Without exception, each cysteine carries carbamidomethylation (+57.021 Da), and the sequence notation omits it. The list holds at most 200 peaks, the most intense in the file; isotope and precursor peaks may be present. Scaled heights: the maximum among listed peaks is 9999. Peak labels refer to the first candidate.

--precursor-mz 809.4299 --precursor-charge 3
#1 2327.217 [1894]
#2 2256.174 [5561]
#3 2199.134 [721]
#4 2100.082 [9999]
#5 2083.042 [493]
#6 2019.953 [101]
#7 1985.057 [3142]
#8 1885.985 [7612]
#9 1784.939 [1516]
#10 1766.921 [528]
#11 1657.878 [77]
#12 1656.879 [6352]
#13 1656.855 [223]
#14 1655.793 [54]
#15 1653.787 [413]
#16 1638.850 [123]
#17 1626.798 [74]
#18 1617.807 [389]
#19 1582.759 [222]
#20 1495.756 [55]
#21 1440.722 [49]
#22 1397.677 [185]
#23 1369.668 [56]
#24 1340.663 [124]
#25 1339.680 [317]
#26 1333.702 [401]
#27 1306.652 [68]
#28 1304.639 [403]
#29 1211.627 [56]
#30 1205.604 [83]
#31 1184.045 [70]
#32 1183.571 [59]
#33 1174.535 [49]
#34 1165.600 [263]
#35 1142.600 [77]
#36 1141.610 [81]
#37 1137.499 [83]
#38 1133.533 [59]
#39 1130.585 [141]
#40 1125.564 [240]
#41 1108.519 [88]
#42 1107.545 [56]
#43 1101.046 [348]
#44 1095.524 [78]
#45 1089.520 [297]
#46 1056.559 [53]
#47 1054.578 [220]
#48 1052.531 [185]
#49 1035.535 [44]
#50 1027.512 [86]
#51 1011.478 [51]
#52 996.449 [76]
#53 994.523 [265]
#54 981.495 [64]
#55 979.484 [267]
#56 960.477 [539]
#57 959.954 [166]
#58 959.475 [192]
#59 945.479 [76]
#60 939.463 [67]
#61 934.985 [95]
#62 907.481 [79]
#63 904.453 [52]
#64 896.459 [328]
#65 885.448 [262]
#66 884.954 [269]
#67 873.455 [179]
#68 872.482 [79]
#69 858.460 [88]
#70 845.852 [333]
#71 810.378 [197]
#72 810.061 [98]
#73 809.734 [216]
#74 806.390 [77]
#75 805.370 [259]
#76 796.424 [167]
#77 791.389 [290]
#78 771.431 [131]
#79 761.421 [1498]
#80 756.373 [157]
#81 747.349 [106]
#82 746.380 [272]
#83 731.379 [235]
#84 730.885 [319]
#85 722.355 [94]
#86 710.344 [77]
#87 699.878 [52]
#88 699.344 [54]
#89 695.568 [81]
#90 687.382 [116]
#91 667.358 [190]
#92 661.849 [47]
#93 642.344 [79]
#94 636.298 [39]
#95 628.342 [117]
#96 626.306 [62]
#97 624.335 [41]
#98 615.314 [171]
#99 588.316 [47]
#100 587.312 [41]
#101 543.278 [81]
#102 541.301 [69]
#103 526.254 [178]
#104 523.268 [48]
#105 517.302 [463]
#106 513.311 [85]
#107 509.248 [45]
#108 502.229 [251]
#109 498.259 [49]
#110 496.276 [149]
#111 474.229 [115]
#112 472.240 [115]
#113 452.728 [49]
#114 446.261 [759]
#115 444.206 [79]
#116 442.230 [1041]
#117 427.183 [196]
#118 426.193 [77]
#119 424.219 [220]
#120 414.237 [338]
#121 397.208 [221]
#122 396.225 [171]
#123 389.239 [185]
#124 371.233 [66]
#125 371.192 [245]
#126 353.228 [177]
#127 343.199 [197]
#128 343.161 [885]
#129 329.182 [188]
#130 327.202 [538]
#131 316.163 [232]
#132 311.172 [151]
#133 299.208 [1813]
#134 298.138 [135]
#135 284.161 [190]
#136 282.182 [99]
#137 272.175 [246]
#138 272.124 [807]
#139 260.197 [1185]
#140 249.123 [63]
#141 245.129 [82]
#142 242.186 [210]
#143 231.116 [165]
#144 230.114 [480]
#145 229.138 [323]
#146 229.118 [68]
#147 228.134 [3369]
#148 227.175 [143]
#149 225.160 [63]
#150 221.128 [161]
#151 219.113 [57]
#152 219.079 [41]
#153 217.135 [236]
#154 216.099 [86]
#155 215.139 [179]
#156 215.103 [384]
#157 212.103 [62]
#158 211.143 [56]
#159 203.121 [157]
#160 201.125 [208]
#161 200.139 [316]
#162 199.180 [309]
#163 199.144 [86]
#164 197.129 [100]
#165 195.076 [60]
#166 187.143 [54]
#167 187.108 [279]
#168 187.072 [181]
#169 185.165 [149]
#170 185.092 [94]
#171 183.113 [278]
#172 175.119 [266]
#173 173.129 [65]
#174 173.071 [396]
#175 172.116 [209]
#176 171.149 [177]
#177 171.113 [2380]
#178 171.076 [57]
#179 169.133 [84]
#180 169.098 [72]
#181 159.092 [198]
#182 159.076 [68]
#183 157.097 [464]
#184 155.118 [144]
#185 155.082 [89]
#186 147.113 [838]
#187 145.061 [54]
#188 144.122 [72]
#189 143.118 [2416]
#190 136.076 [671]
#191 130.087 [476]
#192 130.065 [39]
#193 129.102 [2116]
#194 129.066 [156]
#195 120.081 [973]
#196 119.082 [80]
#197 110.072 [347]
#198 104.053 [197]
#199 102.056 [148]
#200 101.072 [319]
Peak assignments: 147.113 y1 +K, 260.197 y2 +L, 389.239 y3 +E, 446.261 y4 +G, 517.302 y5 +A, 761.421 y7 +PF, 979.484 y9 +SM, 730.885 y13^2, 1656.879 y15 +PV, 1784.939 y16 +Q, 1885.985 y17 +T, 1985.057 y18 +V, 2100.082 y19 +D, 2199.134 y20 +V, 2256.174 y21 +G, 2327.217 y22 +A, 171.113 b2 +VA, 228.134 b3 +G, 327.202 b4 +V, 442.230 b5 +D, 541.301 b6 +V, 642.344 b7 +T, 129.102 y1-H2O, 130.087 y1-NH3, 242.186 y2-H2O, 371.233 y3-H2O, 1766.921 y16-H2O, 934.985 y17-NH3^2, 2083.042 y19-NH3, 424.219 b5-H2O, 624.335 b7-H2O, 873.455 b17-NH3^2, 143.118 a2, 200.139 a3, 299.208 a4, 414.237 a5, 129.066 int(AG), 157.097 int(GV), 159.076 int(GE-CO), 169.133 int(PV-CO), 173.129 int(VT-CO), 183.113 int(VT-H2O), 187.072 int(GE), 187.108 int(VD-CO), 197.129 int(PV), 201.125 int(VT), 212.103 int(TQ-H2O), 215.103 int(VD), 217.135 int(PF-CO), 219.079 int(SM), 219.113 int(FA), 229.118 int(VE), 230.114 int(TQ), 245.129 int(PF), 272.124 int(GVD), 311.172 int(VTQ-H2O), 329.182 int(VTQ), 343.161 int(AGVD), 353.228 int(PVR), 371.192 int(GVDV), 444.206 int(DVTQ), 502.229 int(PFAGE), 615.314 int(PFAGEL), 101.072 immonium Q, 102.056 immonium E, 104.053 immonium M, 120.081 immonium F, 144.122 a2 13C, 172.116 b2 13C, 229.138 b3 13C, 231.116 int(TQ) 13C, 1657.878 y15 13C
Likeliest peptide: VAGVDVTQPVRPVESMPFAGELK
Est. probability: 99%
Alternative assignments: none
Mods: none
Theoretical neutral mass: 2425.2675 Da
Backbone bonds with an ion: 16 of 22
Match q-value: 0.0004
From protein: Spermidine synthase, putative (Tb09.v1.0380, Q38EH6)
Protein positions: 251-273
Measured neutral mass: 2425.268 Da
Stretches of unproven order: P9-V10, R11-E14, S15-M16, P17-F18

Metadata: In terms of species, the sample is from Trypanosoma brucei. Sample details: material: cells; time: bloodstream form. The sample was digested using trypsin. The mass spectrometer used for acquisition was Q Exactive. Processing: isotope clusters collapsed and converted to charge 1; other peaks left as measured.